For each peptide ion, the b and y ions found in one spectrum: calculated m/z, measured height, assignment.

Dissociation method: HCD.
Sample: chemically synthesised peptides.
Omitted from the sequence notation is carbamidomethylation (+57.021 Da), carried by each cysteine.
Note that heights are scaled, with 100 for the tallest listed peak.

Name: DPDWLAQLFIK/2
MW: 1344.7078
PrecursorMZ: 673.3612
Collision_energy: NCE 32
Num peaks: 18
147.113 23 y1
213.087 47 b2
260.197 18 y2
328.114 100 b3
407.265 28 y3
514.193 23 b4
520.349 20 y4
615.848 6 y10²⁺
627.277 13 b5
648.408 14 y5
698.314 5 b6
719.445 73 y6
826.373 4 b7
832.529 60 y7
939.457 4 b8
1018.608 23 y8
1086.526 1 b9
1133.635 16 y9

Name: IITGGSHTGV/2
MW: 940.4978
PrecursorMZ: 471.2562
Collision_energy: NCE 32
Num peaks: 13
118.086 9 y1
227.175 29 b2
276.155 2 y3
328.223 2 b3
358.172 2 y8²⁺
412.717 1 b9²⁺
413.214 15 y4
500.246 4 y5
557.268 8 y6
614.289 23 y7
715.337 100 y8
824.426 1 b9
828.421 11 y9

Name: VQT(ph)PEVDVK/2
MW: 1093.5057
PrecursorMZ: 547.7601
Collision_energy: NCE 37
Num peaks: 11
147.113 47 y1
228.134 32 b2
246.181 100 y2
343.690 14 y6²⁺
361.208 27 y3
409.148 9 b3
460.277 30 y4
498.226 1 y8²⁺
589.319 12 y5
686.372 84 y6
867.386 1 y7

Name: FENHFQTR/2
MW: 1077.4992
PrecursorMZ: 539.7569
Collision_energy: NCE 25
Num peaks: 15
175.119 15 y1
276.167 32 y2
277.118 28 b2
344.680 20 y5²⁺
391.161 14 b3
401.701 100 y6²⁺
404.225 26 y3
466.223 35 y7²⁺
528.220 25 b4
551.294 75 y4
675.289 7 b5
688.353 38 y5
802.395 50 y6
904.395 6 b7
931.438 6 y7

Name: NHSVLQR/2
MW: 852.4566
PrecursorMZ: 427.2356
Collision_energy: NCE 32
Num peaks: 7
175.119 25 y1
252.109 39 b2
339.141 4 b3
370.214 25 y6²⁺
416.262 13 y3
515.330 22 y4
602.362 100 y5

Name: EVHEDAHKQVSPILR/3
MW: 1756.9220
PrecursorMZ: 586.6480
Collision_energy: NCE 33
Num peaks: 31
175.119 29 y1
229.118 4 b2
249.674 7 y4²⁺
288.203 4 y2
293.190 3 y5²⁺
366.177 25 b3
401.287 2 y3
406.753 2 y7²⁺
470.801 39 y8²⁺
473.723 17 b8²⁺
495.220 4 b4
498.340 46 y4
537.752 11 b9²⁺
539.330 15 y9²⁺
574.849 33 y10²⁺
585.372 90 y5
610.247 12 b5
630.802 2 b11²⁺
632.362 16 y11²⁺
681.284 11 b6
684.440 97 y6
696.883 48 y12²⁺
765.413 57 y13²⁺
812.499 100 y7
818.343 6 b7
940.594 25 y8
1074.496 3 b9
1077.653 3 y9
1148.690 2 y10
1263.717 2 y11
1392.759 1 y12